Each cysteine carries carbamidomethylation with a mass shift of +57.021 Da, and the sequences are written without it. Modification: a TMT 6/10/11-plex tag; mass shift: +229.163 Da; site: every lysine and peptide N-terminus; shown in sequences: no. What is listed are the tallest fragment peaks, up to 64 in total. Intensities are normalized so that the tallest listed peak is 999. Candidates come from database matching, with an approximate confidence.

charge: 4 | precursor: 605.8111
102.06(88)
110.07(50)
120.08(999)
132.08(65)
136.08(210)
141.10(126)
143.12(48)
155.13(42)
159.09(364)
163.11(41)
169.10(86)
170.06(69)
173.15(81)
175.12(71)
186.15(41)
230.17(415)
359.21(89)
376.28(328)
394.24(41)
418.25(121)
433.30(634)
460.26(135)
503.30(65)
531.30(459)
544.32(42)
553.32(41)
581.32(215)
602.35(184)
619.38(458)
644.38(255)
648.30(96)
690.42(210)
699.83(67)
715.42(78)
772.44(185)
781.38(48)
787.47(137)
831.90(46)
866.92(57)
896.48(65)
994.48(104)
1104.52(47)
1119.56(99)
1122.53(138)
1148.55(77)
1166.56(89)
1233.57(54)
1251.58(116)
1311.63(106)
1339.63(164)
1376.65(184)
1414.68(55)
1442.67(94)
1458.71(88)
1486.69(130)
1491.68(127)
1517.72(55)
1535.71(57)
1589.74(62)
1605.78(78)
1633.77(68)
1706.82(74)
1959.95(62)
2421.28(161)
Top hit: ETALAGIDATEFFPAWGK and a calcium ion in place of two protons (+37.947 Da), position not fixed by the fragments (0.90)
Fragment annotation:
- 376.28: y1
- 433.30: y2
- 619.38: y3
- 690.42: y4
- 787.47: y5
- 394.24: y5(2+)
- 1535.71: y11
- 359.21: b1
- 460.26: b2
- 531.30: b3
- 644.38: b4
- 715.42: b5
- 772.44: b6
- 1339.63: b11
- 1486.69: b12
- 1633.77: b13
- 602.35: y3-17
- 503.30: a3
- 1311.63: a11
- 1458.71: a12
- 1605.78: a13
- 141.10: PA-28 internal
- 169.10: PA internal
- 102.06: immonium E
- 120.08: immonium F
- 159.09: immonium W
- 230.17: cleaved tag

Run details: The sample was sourced from Cupriavidus necator H16. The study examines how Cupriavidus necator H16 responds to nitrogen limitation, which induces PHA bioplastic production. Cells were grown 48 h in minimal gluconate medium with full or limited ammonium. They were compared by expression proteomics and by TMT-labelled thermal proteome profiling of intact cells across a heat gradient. The sample: strain: H16; material: cells. Protein cleavage by trypsin. These spectra were measured on Q Exactive. Fragment m/z values are singly charged equivalents where a charge could be assigned, and as recorded otherwise.